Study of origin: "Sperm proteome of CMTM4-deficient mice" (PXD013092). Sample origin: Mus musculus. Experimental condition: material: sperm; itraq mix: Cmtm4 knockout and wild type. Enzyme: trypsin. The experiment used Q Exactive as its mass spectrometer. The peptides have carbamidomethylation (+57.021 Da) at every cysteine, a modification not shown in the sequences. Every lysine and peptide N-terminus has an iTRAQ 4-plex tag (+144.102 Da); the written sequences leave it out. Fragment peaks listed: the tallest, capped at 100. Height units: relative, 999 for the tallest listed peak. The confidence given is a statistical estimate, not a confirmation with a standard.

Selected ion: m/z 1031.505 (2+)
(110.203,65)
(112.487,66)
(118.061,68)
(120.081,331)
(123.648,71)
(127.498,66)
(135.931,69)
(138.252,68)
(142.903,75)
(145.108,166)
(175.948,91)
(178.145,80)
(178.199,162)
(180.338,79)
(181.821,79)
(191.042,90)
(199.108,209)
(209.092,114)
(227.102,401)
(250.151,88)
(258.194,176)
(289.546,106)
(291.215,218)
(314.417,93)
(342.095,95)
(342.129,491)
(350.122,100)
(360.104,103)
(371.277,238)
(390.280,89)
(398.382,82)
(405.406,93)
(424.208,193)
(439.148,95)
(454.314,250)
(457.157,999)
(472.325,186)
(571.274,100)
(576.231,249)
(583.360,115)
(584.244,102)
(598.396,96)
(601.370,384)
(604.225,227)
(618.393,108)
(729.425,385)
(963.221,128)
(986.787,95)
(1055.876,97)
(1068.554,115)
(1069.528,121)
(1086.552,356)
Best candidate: ILTEQNQDQPEDDFII (strong, 90%)
PTMs: only the fixed ones
Formula: C87[13C]3H140N21[15N]O33
Theoretical neutral mass: 2061.0024 Da
Explained intensity: 54%
Bond coverage: 6 of 15
Source protein: Serglycin (Srgn, P13609)
Protein positions: 137-152
Organism: Mus musculus
What each peak is: immonium F = 120.08, tag ion = 145.11, b1 = 258.19, internal EDD-H2O = 342.10, internal PED = 342.13, internal EDD = 360.10, b2 = 371.28, b3-H2O = 454.31, internal PEDD = 457.16, b3 = 472.33, b4-H2O = 583.36, b4 = 601.37, internal PEDDF = 604.23, b5 = 729.43, b8-H2O = 1068.55, b8-NH3 = 1069.53, b8 = 1086.55